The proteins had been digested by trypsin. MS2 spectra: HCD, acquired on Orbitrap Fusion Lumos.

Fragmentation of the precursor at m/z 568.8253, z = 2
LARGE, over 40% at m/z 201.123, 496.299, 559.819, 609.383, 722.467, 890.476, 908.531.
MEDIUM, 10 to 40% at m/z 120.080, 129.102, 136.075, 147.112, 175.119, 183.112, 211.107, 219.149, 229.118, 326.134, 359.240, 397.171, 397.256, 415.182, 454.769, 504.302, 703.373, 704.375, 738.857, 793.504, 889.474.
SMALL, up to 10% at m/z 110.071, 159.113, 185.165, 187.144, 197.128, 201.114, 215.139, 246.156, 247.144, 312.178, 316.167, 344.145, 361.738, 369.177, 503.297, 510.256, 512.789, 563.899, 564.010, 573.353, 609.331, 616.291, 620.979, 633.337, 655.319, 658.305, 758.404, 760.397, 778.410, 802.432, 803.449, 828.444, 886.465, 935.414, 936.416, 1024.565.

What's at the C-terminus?
Arginine, written R.

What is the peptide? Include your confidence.
EVDALLHLAR
Reliability: very strong

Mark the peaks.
{"imm. H": 110.07, "y(1)": 175.12, "a(2)": 201.12, "b(2)-H2O": 211.11, "b(2)": 229.12, "y(2)": 246.16, "b(3)-H2O": 326.13, "b(3)": 344.15, "y(3)": 359.24, "y(6)²⁺": 361.74, "b(4)-H2O": 397.17, "y(7)²⁺": 397.26, "b(4)": 415.18, "y(8)²⁺": 454.77, "y(4)": 496.30, "y(9)²⁺": 504.30, "b(5)-H2O": 510.26, "parent-H2O²⁺": 559.82, "y(5)": 609.38, "y(6)": 722.47, "b(7)-H2O": 760.40, "b(7)": 778.41, "y(7)": 793.50, "y(8)": 908.53}

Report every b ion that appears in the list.
b2, b3, b4 and b7.